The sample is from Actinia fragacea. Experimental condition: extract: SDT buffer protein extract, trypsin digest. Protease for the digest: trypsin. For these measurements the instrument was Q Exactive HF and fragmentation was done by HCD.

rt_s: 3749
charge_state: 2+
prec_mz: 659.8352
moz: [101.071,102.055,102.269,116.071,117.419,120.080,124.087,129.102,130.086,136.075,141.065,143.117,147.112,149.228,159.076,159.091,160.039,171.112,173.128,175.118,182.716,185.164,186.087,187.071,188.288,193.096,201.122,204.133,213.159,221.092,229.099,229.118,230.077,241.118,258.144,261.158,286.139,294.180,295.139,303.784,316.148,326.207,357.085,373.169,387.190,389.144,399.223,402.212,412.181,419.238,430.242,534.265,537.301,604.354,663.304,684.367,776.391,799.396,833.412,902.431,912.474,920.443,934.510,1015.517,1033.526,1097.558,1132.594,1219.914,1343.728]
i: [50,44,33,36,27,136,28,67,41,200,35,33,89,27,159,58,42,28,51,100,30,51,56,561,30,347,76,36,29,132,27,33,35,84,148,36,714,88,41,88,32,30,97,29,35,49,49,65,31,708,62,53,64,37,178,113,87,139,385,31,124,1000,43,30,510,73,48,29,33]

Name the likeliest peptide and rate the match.
DAVISGIEDPFR (confident, 99%)

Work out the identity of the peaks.
920.44 -> y8, 286.14 -> b3, 419.24 -> y3, 187.07 -> b2, 1033.53 -> y9, 833.41 -> y7, 663.30 -> y5, 159.08 -> a2, 258.14 -> a3, 120.08 -> imm(F), 175.12 -> y1, 776.39 -> y6, 201.12 -> IS internal, 402.21 -> y3-17, 534.27 -> y4, 185.16 -> VI-28 internal, 173.13 -> IS-28 internal, 399.22 -> b4, 1132.59 -> y10, 102.06 -> imm(E), 143.12 -> AV-28 internal, 902.43 -> y8-18, 1015.52 -> y9-18, 213.16 -> VI internal, 171.11 -> AV internal

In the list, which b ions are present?
b2, b3 and b4.

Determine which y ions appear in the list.
y1, y3, y4, y5, y6, y7, y8, y9 and y10.

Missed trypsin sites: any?
No.

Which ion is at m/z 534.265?
At m/z 534.265: y4, corresponding to the last 4 residues (DPFR), charge 1+.